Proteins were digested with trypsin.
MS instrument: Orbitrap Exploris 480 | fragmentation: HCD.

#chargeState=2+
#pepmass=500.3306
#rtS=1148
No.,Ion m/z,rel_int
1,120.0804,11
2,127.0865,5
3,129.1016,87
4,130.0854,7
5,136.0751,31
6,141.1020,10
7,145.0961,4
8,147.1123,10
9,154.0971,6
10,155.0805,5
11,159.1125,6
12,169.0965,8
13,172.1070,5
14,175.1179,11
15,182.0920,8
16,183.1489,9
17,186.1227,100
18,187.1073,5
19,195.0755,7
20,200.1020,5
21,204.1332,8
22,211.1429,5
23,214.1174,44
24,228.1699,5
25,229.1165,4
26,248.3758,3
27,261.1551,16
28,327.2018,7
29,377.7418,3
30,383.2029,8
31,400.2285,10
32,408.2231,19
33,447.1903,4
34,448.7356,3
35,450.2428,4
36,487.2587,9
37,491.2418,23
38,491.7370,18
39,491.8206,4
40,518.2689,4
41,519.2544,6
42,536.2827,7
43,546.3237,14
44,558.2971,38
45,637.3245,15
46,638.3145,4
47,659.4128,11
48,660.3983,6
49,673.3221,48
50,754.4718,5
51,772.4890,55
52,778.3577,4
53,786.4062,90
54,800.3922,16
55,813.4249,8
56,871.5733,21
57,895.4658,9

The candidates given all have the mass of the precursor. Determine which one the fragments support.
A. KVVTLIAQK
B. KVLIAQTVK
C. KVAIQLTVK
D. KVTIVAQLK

B, KVLIAQTVK. b and y ions with a match: 4 for A, 8 for B, 6 for C and 4 for D.

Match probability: 0.99
Labelled peaks:
| m/z | ion |
|---|---|
| 129.1016 | y1-H2O |
| 130.0854 | y1-NH3 |
| 147.1123 | y1 |
| 211.1429 | b2-NH3 |
| 228.1699 | b2 |
| 377.7418 | b7^2+ |
| 491.8206 | parent-NH3^2+ |
| 546.3237 | y5 |
| 659.4128 | y6 |
| 754.4718 | b7 |
| 772.4890 | y7 |
| 871.5733 | y8 |